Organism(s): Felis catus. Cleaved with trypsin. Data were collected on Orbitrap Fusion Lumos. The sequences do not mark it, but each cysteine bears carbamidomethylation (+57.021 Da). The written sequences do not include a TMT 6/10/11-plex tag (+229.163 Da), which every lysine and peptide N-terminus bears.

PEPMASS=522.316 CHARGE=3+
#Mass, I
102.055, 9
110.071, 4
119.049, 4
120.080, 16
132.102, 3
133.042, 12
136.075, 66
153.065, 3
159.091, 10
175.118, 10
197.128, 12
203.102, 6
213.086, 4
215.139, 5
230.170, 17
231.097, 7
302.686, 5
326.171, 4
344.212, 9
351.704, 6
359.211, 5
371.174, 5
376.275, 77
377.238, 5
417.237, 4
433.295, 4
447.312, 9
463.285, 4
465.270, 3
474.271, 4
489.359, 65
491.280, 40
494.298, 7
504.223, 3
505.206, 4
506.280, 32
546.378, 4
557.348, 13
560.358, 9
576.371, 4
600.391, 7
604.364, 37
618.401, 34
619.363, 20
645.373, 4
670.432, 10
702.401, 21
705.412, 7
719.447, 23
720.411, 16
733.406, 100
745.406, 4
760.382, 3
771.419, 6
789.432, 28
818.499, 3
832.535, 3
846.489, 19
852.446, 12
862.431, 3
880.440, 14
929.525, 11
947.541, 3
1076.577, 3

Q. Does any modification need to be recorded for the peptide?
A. No, nothing to report.

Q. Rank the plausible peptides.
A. NFLELTELK, 99%

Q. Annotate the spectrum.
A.
- imm E, 102.055
- imm F, 120.080
- int(LT-H2O), 197.128
- int(TE-CO), 203.102
- int(TE-H2O), 213.086
- int(LT), 215.139
- intact tag, 230.170
- int(TE), 231.097
- b1, 344.212
- y1, 376.275
- a2, 463.285
- y2, 489.359
- b2, 491.280
- a3, 576.371
- y3-H2O, 600.391
- b3, 604.364
- y3, 618.401
- a4, 705.412
- y4, 719.447
- b4, 733.406
- a5, 818.499
- y5, 832.535
- b5, 846.489
- b6-H2O, 929.525
- b6, 947.541
- b7, 1076.577

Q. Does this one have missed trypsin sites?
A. No missed cleavages.

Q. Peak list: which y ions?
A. y1, y2, y3, y4 and y5.